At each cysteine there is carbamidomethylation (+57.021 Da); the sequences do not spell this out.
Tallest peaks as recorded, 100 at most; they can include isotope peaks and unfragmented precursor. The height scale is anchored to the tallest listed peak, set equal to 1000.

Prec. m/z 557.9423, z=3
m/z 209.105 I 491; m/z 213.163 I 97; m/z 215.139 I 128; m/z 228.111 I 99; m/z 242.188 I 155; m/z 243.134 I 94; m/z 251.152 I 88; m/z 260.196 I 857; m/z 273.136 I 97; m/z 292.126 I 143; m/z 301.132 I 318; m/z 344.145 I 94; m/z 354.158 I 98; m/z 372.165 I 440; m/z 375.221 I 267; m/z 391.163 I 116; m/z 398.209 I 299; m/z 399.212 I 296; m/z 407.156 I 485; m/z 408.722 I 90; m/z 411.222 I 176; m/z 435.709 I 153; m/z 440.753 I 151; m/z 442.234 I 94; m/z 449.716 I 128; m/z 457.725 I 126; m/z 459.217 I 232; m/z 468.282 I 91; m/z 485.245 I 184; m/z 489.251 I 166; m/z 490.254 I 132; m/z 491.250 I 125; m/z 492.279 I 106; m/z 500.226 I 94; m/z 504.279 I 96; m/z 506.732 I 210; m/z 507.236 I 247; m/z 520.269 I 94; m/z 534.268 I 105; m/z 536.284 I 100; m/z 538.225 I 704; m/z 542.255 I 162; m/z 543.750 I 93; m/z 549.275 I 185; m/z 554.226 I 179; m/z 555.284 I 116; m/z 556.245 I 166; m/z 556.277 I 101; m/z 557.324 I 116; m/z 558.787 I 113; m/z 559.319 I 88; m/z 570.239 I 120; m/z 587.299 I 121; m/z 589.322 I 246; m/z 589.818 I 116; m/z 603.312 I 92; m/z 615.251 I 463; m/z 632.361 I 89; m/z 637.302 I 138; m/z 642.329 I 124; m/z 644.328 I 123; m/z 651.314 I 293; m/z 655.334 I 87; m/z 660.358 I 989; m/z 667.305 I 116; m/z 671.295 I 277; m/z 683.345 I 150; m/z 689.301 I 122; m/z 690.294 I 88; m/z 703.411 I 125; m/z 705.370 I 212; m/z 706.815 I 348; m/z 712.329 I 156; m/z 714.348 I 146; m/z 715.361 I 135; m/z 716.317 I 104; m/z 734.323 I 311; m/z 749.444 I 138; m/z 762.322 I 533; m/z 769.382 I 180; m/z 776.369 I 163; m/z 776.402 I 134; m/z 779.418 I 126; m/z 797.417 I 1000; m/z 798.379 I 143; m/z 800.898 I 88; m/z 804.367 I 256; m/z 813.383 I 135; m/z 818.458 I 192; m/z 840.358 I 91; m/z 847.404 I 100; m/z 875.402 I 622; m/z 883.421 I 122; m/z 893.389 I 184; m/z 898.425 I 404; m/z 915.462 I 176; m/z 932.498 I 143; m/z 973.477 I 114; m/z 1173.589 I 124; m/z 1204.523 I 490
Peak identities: 260.196 = y2; 375.221 = y3; 589.322 = y5; 660.358 = y6; 797.417 = y7; 800.898 = y13²⁺; 534.268 = y13³⁺; 209.105 = b2; 372.165 = b3; 500.226 = b4; 615.251 = b5; 762.322 = b6; 875.402 = b7; 506.732 = b8²⁺; 542.255 = b9²⁺; 706.815 = b12²⁺; 242.188 = y2-H2O; 779.418 = y7-H2O; 642.329 = y11-NH3²⁺; 354.158 = b3-H2O; 734.323 = a6; 344.145 = internal DDL; 391.163 = internal QDF; 407.156 = internal YQD; 554.226 = internal YQDF; 507.236 = b8²⁺ isotope
Likeliest peptide: AHYQDFIHAVDDLK (prob. 99%)
Error: -0.1 ppm
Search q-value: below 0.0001
Residues whose order the peaks leave open: V10-D11, L13-K14

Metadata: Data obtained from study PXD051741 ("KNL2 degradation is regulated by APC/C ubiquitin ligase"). Sampled organism(s): Arabidopsis thaliana. Sample conditions: extract: IgG bead affinity purification, in-gel tryptic digest. Enzyme: trypsin. Analysis was carried out on maXis.